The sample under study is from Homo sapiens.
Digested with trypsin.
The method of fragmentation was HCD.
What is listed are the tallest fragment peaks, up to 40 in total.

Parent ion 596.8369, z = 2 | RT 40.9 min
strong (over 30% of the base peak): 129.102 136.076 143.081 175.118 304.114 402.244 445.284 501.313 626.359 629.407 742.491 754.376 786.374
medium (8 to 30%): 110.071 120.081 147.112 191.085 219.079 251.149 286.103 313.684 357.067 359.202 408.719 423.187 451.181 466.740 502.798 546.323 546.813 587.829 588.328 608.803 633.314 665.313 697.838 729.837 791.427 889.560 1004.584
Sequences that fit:
1. TSDFLKVLNR (confident, 99%)
Modifications: none
Theoretical neutral mass: 1191.6612 Da
Precursor mass error: -1.6 ppm
Backbone bonds with an ion: 7 of 9
Protein: Actin-related protein 2/3 complex subunit 2 (ARPC2, O15144)
Organism: Homo sapiens
Observed mass: 1191.659 Da
Ion assignments: Imm-F 120.081 | y1 175.118 | b3-18 286.103 | b3 304.114 | y3 402.244 | a4 423.187 | y7^2 445.284 | b4 451.181 | y4 501.313 | y8^2 502.798 | p-18^2 587.829 | p-17^2 588.328 | y5 629.407 | y6 742.491 | b7 791.427 | y7 889.560 | y8 1004.584